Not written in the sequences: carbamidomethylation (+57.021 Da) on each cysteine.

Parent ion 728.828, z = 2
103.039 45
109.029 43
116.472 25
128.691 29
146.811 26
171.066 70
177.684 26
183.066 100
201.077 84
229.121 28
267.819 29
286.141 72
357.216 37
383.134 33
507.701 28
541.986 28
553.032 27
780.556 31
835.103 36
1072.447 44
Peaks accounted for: 229.121 = b2, 286.141 = b3, 1072.447 = y8
Top candidate: VEGVPAHCHCYK
Reliability: 0.90
PTMs: only the fixed ones
Molecular formula: C62H93N19O18S2
Calculated monoisotopic mass: 1455.6387 Da
Matched intensity: 17%
Cleavages seen: 3 of 11
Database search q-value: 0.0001
Order not fixed by the main ion series: V1-E2, P5-K12

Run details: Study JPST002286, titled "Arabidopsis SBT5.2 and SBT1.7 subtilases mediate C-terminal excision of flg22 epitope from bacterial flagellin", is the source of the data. Experimental condition: organism: Arabidopsis thaliana; strain: Columbia; material: submerged culture medium; genotype: wild type; medium: B5 liquid medium with 1% sucrose; extract: Lys-C/trypsin digest. Enzyme: trypsin. Mass spectrometer Q Exactive, fragmentation HCD.